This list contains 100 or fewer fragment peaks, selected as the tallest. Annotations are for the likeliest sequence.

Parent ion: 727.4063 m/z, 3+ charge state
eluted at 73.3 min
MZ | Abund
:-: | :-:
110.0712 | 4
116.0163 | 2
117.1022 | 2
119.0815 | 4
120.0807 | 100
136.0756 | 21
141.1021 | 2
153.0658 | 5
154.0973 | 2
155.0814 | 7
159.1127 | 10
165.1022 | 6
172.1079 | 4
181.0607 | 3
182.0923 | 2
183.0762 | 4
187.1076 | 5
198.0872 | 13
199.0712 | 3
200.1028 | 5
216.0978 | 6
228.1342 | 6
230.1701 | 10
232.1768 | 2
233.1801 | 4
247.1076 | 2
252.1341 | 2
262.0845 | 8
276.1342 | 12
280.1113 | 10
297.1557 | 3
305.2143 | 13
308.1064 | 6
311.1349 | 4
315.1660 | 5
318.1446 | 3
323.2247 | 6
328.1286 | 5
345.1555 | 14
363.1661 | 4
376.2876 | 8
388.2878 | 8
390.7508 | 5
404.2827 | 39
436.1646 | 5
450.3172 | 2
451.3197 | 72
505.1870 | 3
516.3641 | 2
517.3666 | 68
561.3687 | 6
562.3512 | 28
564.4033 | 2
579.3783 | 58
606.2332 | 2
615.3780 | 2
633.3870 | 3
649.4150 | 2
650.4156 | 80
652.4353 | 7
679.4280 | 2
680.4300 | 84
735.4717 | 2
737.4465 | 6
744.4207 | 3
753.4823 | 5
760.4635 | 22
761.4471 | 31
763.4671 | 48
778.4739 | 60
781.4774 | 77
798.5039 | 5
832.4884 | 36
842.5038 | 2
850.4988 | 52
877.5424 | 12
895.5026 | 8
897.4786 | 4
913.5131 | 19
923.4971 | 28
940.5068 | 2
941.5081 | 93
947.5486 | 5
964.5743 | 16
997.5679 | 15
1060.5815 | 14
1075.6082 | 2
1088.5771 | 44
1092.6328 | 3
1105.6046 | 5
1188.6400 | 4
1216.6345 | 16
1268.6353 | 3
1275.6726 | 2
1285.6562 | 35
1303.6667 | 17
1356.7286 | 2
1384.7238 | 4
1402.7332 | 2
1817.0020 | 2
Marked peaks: 451.3197 y1, 579.3783 y2, 650.4156 y3, 778.4739 y4, 877.5424 y5, 964.5743 y6, 1092.6328 y7, 404.2827 b1, 517.3666 b2, 680.4300 b3, 781.4774 b4, 941.5081 b5, 1088.5771 b6, 1216.6345 b7, 1303.6667 b8, 1402.7332 b9, 561.3687 y2-18, 562.3512 y2-17, 633.3870 y3-17, 760.4635 y4-18, 761.4471 y4-17, 947.5486 y6-17, 1075.6082 y7-17, 763.4671 b4-18, 923.4971 b5-18, 1285.6562 b8-18, 1384.7238 b9-18, 376.2876 a1, 652.4353 a3, 753.4823 a4, 913.5131 a5, 1060.5815 a6, 1188.6400 a7, 1275.6726 a8, 159.1127 internal-SV-28, 172.1079 internal-QA-28, 187.1076 internal-SV, 198.0872 internal-QS-18, 200.1028 internal-QA, 216.0978 internal-QS, 228.1342 internal-VQ, 262.0845 internal-TC[+57.0215], 276.1342 internal-FQ, 280.1113 internal-C[+57.0215]F-28, 297.1557 internal-QSV-18, 308.1064 internal-C[+57.0215]F, 315.1660 internal-QSV, 345.1555 internal-FQS-18, 363.1661 internal-FQS, 436.1646 internal-C[+57.0215]FQ, 120.0807 Imm-F, 136.0756 Imm-Y, 305.2143 intact tag
Top candidate: [+304.2071]-VLYTC[+57.0215]FQSVQAQK[+304.2071] (99%)
PTMs: a TMTpro tag on the N-terminus, carbamidomethylation on C5 and a TMTpro tag on K13 | Formula: C86[13C]14H160N20[15N]4O27S | Theoretical neutral mass: 2179.1957 Da | Matched intensity: 83% | Cleavages seen: 12 of 12 | Protein's organism: Rattus norvegicus | Precursor neutral mass: 2179.197 Da

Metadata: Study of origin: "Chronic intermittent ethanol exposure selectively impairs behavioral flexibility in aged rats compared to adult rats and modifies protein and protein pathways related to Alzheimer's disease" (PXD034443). Material from Rattus norvegicus was analysed. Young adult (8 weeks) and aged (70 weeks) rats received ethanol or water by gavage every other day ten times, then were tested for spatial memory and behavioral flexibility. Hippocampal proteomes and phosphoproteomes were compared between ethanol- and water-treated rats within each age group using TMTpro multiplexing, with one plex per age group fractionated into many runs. Conditions of this sample: material: hippocampus; time: young adult (8 weeks old at start); tmt mix: ethanol gavage and water gavage rats; fraction: 19. Proteins were cut into peptides with trypsin. The instrument was Q Exactive HF.